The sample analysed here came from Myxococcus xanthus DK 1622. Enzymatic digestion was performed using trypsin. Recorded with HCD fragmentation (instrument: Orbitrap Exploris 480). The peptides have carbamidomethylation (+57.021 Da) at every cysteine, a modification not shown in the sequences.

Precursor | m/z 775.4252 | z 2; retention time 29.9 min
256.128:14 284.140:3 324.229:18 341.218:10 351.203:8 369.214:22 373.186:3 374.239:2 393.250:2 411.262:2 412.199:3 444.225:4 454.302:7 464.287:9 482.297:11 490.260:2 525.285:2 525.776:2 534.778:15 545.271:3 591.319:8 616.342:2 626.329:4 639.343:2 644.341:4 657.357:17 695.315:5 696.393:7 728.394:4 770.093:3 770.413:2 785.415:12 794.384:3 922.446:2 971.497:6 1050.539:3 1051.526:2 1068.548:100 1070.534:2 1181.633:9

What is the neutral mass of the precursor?
1548.836 Da = 2 × (m/z − 1.00728).

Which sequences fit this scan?
SAPILPWGAPADVQK
Match confidence: 0.99
Other contenders: none

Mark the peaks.
y3 374.239, y6 657.357, y7 728.394, y8 785.415, y9 971.497, y10 1068.548, y10^2 534.778, y11 1181.633, y11^2 591.319, y13^2 696.393, b3 256.128, b4 369.214, b5 482.297, y6-18 639.343, y10-18 1050.539, y10-17 1051.526, y10-18^2 525.776, b4-18 351.203, b5-18 464.287, a4 341.218, a5 454.302, int PW 284.140, int PIL 324.229, int PWGA 412.199

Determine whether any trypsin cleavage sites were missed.
The peptide contains none.

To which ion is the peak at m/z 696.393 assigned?
m/z 696.393 is identified as y13^2, representing the last 13 residues (PILPWGAPADVQK), charge 2+.

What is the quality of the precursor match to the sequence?
Calculated m/z: 775.4223; error: +3.8 ppm.

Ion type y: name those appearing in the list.
y3, y6, y7, y8, y9, y10, y11 and y13.